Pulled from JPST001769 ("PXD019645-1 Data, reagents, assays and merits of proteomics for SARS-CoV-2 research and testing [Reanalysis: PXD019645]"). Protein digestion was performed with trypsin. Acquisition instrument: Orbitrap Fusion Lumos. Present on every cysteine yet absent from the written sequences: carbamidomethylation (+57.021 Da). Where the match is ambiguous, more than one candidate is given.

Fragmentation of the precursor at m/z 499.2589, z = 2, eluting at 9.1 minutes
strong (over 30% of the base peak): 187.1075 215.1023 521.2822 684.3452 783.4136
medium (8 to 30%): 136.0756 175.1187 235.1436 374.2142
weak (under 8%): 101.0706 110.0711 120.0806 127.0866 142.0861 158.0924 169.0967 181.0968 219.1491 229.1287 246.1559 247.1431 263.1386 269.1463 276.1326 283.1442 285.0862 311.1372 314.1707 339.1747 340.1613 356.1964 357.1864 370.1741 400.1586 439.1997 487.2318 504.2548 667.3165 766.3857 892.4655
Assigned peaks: {"101.0706": "imm(Q)", "120.0806": "imm(F)", "136.0756": "imm(Y)", "158.0924": "y1-NH3", "175.1187": "y1", "187.1075": "a2", "215.1023": "b2", "229.1287": "y2-NH3", "235.1436": "int(VY-CO)", "246.1559": "y2", "263.1386": "int(VY)", "276.1326": "int(FQ)", "283.1442": "int(YF-CO)", "311.1372": "int(YF)", "314.1707": "b3", "357.1864": "y3-NH3", "374.2142": "y3", "439.1997": "int(YFQ)", "504.2548": "y4-NH3", "521.2822": "y4", "667.3165": "y5-NH3", "684.3452": "y5", "766.3857": "y6-NH3", "783.4136": "y6"}
Ranking: {"DVVYFQAR": 0.99}
Modifications: none | Elemental formula: C46H68N12O13 | Mass error: +0.4 ppm | Bond coverage: 6 of 7 | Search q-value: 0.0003